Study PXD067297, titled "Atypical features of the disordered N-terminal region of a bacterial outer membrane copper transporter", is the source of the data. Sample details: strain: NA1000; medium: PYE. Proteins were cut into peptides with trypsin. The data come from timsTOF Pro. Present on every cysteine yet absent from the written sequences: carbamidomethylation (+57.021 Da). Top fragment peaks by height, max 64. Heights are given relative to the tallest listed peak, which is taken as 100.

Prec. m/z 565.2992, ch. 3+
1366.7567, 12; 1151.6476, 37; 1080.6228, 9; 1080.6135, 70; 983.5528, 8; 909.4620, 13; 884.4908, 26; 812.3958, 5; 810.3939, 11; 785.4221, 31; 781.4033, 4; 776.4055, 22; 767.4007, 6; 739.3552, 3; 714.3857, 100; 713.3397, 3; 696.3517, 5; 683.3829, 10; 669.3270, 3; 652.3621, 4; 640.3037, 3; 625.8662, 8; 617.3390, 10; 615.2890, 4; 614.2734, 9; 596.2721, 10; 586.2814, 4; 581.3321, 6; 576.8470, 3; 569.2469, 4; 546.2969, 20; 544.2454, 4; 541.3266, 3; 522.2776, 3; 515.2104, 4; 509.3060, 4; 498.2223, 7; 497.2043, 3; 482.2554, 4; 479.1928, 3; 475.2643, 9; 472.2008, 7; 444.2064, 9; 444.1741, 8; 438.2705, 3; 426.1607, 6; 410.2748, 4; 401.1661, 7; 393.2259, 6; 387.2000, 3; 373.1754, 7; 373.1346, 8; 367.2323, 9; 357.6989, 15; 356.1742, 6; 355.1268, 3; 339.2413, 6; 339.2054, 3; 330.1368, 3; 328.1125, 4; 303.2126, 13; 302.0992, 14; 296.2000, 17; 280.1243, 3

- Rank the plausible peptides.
  AAGEDVAPVVAPAAGDKR (secure)

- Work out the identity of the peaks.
  302.0992 → int(GED)
303.2126 → y2
357.6989 → y7^2
367.2323 → int(VAPV)
373.1346 → int(AGED)
401.1661 → int(GEDV)
426.1607 → b5-H2O
444.1741 → b5
475.2643 → y4
546.2969 → y5
586.2814 → a7
596.2721 → b7-H2O
614.2734 → b7
617.3390 → y6
625.8662 → y13^2
683.3829 → y14^2
714.3857 → y7
776.4055 → y16^2
785.4221 → y8
810.3939 → b9
884.4908 → y9
909.4620 → b10
983.5528 → y10
1080.6135 → y11
1151.6476 → y12

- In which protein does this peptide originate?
  Poly(3-hydroxyalkanoate) polymerase (CCNA_01444, A0A0H3C9D4), residues 166 to 183.

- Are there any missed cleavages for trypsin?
  The enzyme failed to cut after K17, giving a count of 1.

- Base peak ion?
  You are looking at y7 at m/z 714.3857, which corresponds to the last 7 residues (PAAGDKR), charge 1+.